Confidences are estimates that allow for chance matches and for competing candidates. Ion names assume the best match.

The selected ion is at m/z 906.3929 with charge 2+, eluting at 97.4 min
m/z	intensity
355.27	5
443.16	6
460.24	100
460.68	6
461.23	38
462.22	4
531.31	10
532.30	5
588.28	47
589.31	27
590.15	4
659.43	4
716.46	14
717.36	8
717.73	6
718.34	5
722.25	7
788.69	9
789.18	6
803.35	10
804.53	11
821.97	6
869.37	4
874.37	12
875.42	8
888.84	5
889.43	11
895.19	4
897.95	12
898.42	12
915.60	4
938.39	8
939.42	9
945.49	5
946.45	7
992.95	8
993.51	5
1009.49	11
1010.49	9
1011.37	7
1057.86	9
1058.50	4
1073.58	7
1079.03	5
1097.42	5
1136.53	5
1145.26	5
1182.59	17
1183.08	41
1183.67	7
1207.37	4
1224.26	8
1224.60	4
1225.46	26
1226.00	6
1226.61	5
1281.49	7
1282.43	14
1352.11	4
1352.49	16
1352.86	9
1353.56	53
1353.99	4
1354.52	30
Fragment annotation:
| m/z | ion |
|---|---|
| 460.24 | y4 |
| 531.31 | y5 +A |
| 588.28 | y6 +G |
| 659.43 | y7 +A |
| 716.46 | y8 +G |
| 803.35 | y9 +S |
| 874.37 | y10 +A |
| 945.49 | y11 +A |
| 1073.58 | y12 +Q |
| 938.39 | b8 |
| 1009.49 | b9 +A |
| 1224.60 | b12 +SGA |
| 1281.49 | b13 +G |
| 1352.49 | b14 +A |
| 443.16 | y4-NH3 |
| 1136.53 | b11-NH3 |
| 1207.37 | b12-NH3 |
| 532.30 | y5 isotope |
| 717.36 | y8 isotope |
| 875.42 | y10 isotope |
Proposed peptides:
- C(+39.99)IMSTYQAASGAGAPGMR, probability 65%

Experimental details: The sample originates from Prymnesium parvum. Sample conditions: strain: 12B1; material: lyophilized cell pellet; extract: tryptic peptides (urea/SDS lysate). The digest was prepared with trypsin. Recorded with CID fragmentation (instrument: Orbitrap Fusion). Low-resolution MS/MS; allow 0.5 m/z on fragment masses.